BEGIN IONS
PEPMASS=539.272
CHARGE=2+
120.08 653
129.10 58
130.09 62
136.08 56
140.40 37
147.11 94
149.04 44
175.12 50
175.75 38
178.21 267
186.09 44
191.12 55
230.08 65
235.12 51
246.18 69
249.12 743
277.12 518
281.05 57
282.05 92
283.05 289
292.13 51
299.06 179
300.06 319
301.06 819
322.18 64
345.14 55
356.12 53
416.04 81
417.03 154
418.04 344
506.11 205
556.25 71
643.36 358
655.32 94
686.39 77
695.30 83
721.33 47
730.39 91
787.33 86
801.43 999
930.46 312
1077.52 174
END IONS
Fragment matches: 147.11 is y1; 246.18 is y2; 643.36 is y5; 322.18 is y5²⁺; 730.39 is y6; 801.43 is y7; 930.46 is y8; 277.12 is b2; 129.10 is y1-H2O; 130.09 is y1-NH3; 249.12 is a2; 235.12 is internal-PH; 120.08 is imm F; 136.08 is imm Y
Sequences that fit:
  FEASPHYVK (confidence 0.99)
Modifications: none
Calculated monoisotopic mass: 1076.5291 Da
Matched intensity: 51%
Cleavages seen: 6 of 8
Protein match: Chromatin-remodeling complex ATPase chain Iswi isoform X1 (LOC113508326, A0A7E5X3T9)
Neutral mass: 1076.529 Da
Stretches of unproven order: P5-Y7

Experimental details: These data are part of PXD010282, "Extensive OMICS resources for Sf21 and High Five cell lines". Species in the dataset: Spodoptera frugiperda and Trichoplusia ni. Sample conditions: strain: High Five; material: cells; extract: tryptic peptides, high pH reversed-phase prefractionated; method: MaxQuant Andromeda peak list, HCD FTMS. Protein cleavage by trypsin. Fragment m/z values are singly charged equivalents where a charge could be assigned, and as recorded otherwise.